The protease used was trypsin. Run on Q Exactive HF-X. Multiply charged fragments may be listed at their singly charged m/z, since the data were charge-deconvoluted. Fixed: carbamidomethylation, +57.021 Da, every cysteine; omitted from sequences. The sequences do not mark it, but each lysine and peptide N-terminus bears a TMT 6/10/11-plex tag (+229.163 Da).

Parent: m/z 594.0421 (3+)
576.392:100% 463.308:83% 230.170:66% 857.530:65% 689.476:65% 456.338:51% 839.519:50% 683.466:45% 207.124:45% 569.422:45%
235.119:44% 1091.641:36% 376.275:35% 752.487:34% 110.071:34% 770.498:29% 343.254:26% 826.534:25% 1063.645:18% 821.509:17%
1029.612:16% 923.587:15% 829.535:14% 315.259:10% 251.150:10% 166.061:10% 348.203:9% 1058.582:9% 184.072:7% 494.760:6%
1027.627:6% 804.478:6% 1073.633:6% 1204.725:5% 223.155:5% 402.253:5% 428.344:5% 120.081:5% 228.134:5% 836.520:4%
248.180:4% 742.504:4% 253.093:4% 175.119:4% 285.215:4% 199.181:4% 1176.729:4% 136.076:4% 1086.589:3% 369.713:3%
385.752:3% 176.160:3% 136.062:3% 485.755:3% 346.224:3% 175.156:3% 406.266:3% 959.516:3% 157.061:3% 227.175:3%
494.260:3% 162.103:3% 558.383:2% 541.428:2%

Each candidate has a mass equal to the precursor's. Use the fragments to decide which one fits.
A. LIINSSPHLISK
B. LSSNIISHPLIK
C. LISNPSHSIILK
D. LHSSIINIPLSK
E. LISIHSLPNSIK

A. Matched b and y ions per candidate: 14 for A, 4 for B, 3 for C, 5 for D and 5 for E.

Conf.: secure, 99%
Annotation: 110.07 imm. H, 199.18 int II-CO, 207.12 int PH-CO, 223.16 y2-H2O++, 227.18 int II, 228.13 int IN, 230.17 whole tag, 235.12 int PH, 251.15 int HL, 315.26 a1, 343.25 b1, 348.20 int PHL, 376.28 y1, 428.34 a2, 456.34 b2, 463.31 y2, 541.43 a3, 558.38 y3-H2O, 569.42 b3, 576.39 y3, 683.47 b4, 689.48 y4, 742.50 a5, 752.49 b5-H2O, 770.50 b5, 826.53 y5, 829.54 a6, 839.52 b6-H2O, 857.53 b6, 923.59 y6, 1063.65 a8, 1073.63 b8-H2O, 1091.64 b8, 1176.73 a9, 1204.73 b9